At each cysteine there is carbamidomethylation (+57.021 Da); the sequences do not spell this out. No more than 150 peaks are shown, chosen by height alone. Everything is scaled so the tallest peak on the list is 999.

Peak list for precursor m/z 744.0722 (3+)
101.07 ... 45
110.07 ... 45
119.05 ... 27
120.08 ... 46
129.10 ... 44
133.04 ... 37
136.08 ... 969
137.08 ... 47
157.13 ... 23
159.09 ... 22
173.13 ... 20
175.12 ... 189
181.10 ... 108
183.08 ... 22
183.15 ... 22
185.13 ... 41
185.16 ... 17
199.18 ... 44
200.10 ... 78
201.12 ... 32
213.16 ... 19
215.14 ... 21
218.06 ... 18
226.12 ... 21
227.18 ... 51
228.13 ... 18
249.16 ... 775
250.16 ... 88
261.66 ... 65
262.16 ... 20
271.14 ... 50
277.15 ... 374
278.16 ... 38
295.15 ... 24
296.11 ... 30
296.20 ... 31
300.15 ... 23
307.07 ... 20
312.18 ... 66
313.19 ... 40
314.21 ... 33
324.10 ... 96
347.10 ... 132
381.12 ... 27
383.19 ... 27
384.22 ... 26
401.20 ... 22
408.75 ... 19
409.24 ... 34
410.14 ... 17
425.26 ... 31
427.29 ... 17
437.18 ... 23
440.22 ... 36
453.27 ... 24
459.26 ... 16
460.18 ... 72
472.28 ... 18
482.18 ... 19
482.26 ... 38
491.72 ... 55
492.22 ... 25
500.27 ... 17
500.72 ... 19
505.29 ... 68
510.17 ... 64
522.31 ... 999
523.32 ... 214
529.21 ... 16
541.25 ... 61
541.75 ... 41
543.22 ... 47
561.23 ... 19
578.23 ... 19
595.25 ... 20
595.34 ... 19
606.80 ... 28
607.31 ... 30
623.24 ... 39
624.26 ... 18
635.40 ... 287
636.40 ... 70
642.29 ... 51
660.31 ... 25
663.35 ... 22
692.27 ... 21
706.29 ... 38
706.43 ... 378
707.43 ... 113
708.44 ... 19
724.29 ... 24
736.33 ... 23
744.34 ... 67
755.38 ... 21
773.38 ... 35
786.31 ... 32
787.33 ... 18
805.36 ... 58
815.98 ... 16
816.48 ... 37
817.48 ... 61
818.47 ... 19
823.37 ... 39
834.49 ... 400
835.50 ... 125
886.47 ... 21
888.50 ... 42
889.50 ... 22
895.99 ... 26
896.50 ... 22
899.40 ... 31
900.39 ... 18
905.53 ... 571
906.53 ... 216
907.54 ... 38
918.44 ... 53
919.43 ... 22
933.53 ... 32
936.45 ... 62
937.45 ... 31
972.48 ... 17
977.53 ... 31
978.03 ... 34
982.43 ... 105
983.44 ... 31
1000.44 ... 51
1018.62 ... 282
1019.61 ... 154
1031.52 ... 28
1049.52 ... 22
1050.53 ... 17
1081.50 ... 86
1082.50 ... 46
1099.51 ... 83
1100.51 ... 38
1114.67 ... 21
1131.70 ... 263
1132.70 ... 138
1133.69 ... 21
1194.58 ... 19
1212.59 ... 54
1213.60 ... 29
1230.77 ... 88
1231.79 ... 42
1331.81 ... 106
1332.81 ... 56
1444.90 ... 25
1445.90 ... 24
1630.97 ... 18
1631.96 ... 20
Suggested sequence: YLYCGELTVLLAQAIPLHR 0.99
PTMs: only the fixed ones | Formula: C103H164N26O27S | Monoisotopic mass: 2229.1980 Da | Precursor error: -1.4 ppm | Bonds covered: 16 of 18 | Taxon: Mus musculus | Order not shown by the fragments: Y1-L2, G5-E6
Assigned peaks: 175.12 (y1) | 312.18 (y2) | 425.26 (y3) | 522.31 (y4) | 261.66 (y4^2) | 635.40 (y5) | 706.43 (y6) | 834.49 (y7) | 905.53 (y8) | 453.27 (y8^2) | 1018.62 (y9) | 1131.70 (y10) | 1230.77 (y11) | 1331.81 (y12) | 1444.90 (y13) | 1630.97 (y15) | 815.98 (y15^2) | 895.99 (y16^2) | 977.53 (y17^2) | 277.15 (b2) | 440.22 (b3) | 786.31 (b6) | 899.40 (b7) | 1000.44 (b8) | 1099.51 (b9) | 1212.59 (b10) | 295.15 (y2-17) | 505.29 (y4-17) | 409.24 (y7-17^2) | 888.50 (y8-17) | 1114.67 (y10-17) | 982.43 (b8-18) | 1081.50 (b9-18) | 1194.58 (b10-18) | 249.16 (a2) | 157.13 (LA-28 internal) | 173.13 (TV-28 internal) | 185.13 (LA internal) | 185.16 (VL-28 internal) | 199.18 (LL-28 internal) | 200.10 (AQ internal) | 201.12 (TV internal) | 213.16 (VL internal) | 215.14 (LT internal) | 218.06 (CG internal) | 227.18 (LL internal) | 271.14 (AQA internal) | 296.11 (YC-28 internal) | 296.20 (LTV-18 internal) | 300.15 (GEL internal) | 313.19 (LAQ internal) | 314.21 (LTV internal) | 324.10 (YC internal) | 347.10 (CGE internal) | 381.12 (YCG internal) | 384.22 (LAQA internal) | 401.20 (GELT internal) | 427.29 (LTVL internal) | 437.18 (LYC internal) | 460.18 (CGEL internal) | 510.17 (YCGE internal) | 101.07 (Q immonium) | 110.07 (H immonium) | 133.04 (C(cam) immonium) | 136.08 (Y immonium) | 137.08 (Y immonium isotope) | 250.16 (a2 isotope) | 262.16 (y4^2 isotope) | 278.16 (b2 isotope) | 523.32 (y4 isotope) | 636.40 (y5 isotope) | 707.43 (y6 isotope) | 708.44 (y6 2nd isotope) | 835.50 (y7 isotope) | 889.50 (y8-17 isotope) | 896.50 (y16^2 isotope) | 906.53 (y8 isotope) | 907.54 (y8 2nd isotope) | 978.03 (y17^2 isotope) | 983.44 (b8-18 isotope) | 1019.61 (y9 isotope) | 1100.51 (b9 isotope) | 1132.70 (y10 isotope) | 1133.69 (y10 2nd isotope) | 1213.60 (b10 isotope) | 1231.79 (y11 isotope) | 1332.81 (y12 isotope) | 1445.90 (y13 isotope) | 1631.96 (y15 isotope)

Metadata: The sample was sourced from Mus musculus. Sample details: genotype: wild type; material: forebrain; extract: integral membrane fraction (carbonate-extracted); time: adult. Protein cleavage by trypsin.